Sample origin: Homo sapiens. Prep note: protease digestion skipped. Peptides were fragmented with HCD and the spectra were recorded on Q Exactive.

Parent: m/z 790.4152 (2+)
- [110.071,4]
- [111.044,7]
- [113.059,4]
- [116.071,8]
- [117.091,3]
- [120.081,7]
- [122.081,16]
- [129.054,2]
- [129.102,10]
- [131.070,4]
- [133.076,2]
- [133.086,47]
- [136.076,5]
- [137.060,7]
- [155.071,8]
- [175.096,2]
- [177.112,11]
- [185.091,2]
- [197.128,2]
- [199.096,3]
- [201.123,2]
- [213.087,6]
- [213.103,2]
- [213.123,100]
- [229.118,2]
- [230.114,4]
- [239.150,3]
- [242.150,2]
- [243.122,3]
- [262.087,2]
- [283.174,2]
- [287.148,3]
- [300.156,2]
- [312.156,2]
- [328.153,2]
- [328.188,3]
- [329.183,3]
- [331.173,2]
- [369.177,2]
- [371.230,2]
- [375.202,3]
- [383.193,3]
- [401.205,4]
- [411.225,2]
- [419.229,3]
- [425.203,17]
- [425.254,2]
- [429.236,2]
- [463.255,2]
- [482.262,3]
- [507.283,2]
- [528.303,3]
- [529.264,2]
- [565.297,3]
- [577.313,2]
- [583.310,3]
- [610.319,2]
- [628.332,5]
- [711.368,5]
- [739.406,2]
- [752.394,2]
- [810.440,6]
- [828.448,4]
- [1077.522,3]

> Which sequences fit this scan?
ADITQVTVLDVPDPP
Probability correct: 99%
Other candidates: none

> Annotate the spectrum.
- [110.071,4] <?>
- [111.044,7] <?>
- [113.059,4] <?>
- [116.071,8] <y1+>
- [117.091,3] <?>
- [120.081,7] <?>
- [122.081,16] <?>
- [129.054,2] <?>
- [129.102,10] <?>
- [131.070,4] <?>
- [133.076,2] <?>
- [133.086,47] <?>
- [136.076,5] <?>
- [137.060,7] <?>
- [155.071,8] <?>
- [175.096,2] <?>
- [177.112,11] <?>
- [185.091,2] <internal-PD-CO>
- [197.128,2] <internal-VP>
- [199.096,3] <?>
- [201.123,2] <internal-VT>
- [213.087,6] <internal-PD>
- [213.103,2] <?>
- [213.123,100] <y2+>
- [229.118,2] <internal-DI>
- [230.114,4] <internal-TQ>
- [239.150,3] <?>
- [242.150,2] <?>
- [243.122,3] <?>
- [262.087,2] <?>
- [283.174,2] <?>
- [287.148,3] <?>
- [300.156,2] <b3+>
- [312.156,2] <internal-DVP>
- [328.153,2] <y3+>
- [328.188,3] <internal-VLD>
- [329.183,3] <internal-TQV>
- [331.173,2] <?>
- [369.177,2] <?>
- [371.230,2] <?>
- [375.202,3] <?>
- [383.193,3] <b4-H2O+>
- [401.205,4] <b4+>
- [411.225,2] <?>
- [419.229,3] <?>
- [425.203,17] <y4+>
- [425.254,2] <?>
- [429.236,2] <internal-TVLD>
- [463.255,2] <?>
- [482.262,3] <?>
- [507.283,2] <?>
- [528.303,3] <?>
- [529.264,2] <b5+>
- [565.297,3] <?>
- [577.313,2] <?>
- [583.310,3] <?>
- [610.319,2] <b6-H2O+>
- [628.332,5] <b6+>
- [711.368,5] <b7-H2O+>
- [739.406,2] <?>
- [752.394,2] <?>
- [810.440,6] <b8-H2O+>
- [828.448,4] <b8+>
- [1077.522,3] <?>

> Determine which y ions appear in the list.
y1, y2, y3 and y4.